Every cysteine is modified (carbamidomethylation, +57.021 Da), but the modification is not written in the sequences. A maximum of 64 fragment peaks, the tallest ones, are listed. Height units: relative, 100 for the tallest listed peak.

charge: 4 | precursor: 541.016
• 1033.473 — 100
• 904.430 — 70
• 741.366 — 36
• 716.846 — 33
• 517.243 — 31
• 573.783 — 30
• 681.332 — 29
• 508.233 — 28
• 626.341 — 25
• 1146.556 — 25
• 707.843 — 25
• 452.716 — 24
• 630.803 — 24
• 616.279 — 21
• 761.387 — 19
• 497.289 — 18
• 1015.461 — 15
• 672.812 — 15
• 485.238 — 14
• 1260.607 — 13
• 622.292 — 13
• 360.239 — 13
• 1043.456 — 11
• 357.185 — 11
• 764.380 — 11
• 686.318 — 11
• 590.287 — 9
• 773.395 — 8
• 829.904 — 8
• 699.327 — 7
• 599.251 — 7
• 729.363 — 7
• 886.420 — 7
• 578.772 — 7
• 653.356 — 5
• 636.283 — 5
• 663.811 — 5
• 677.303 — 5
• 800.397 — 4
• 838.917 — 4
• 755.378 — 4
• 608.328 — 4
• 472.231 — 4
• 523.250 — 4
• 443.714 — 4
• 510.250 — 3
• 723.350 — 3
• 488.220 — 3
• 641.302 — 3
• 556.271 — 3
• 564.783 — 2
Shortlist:
1. DGALQMLATNIEYDEHKGR	very strong
Monoisotopic mass: 2160.0270 Da | Intensity explained: 85% | Bond coverage: 12 of 18 | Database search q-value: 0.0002 | Order taken from the database: D1-Q5, K17-R19
Annotated peaks:
  360.239 y3
  443.714 y7-H2O^2
  452.716 y7^2
  485.238 b5
  497.289 y4
  508.233 y8-H2O^2
  517.243 y8^2
  564.783 y9-H2O^2
  573.783 y9^2
  599.251 b6-NH3
  608.328 y5-H2O
  616.279 b6
  622.292 y10-NH3^2
  626.341 y5
  630.803 y10^2
  672.812 y11-NH3^2
  681.332 y11^2
  707.843 y12-H2O^2
  716.846 y12^2
  723.350 y6-H2O
  729.363 b7
  741.366 y6
  764.380 y13-H2O^2
  773.395 y13^2
  800.397 b8
  829.904 y14-H2O^2
  838.917 y14^2
  886.420 y7-H2O
  904.430 y7
  1015.461 y8-H2O
  1033.473 y8
  1146.556 y9
  1260.607 y10

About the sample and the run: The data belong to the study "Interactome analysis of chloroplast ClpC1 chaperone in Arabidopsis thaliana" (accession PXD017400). In terms of species, the sample is from Arabidopsis thaliana. Strep-Tactin XT affinity purification, SDS-PAGE, 6 gel slices per lane, in-gel trypsin digestion, nanoLC C18 100 min gradient, Q Exactive data-dependent MS/MS. Sample details: material: rosette leaf, StrepTactin affinity eluate. The proteins were cleaved with trypsin. Instrument | Q Exactive.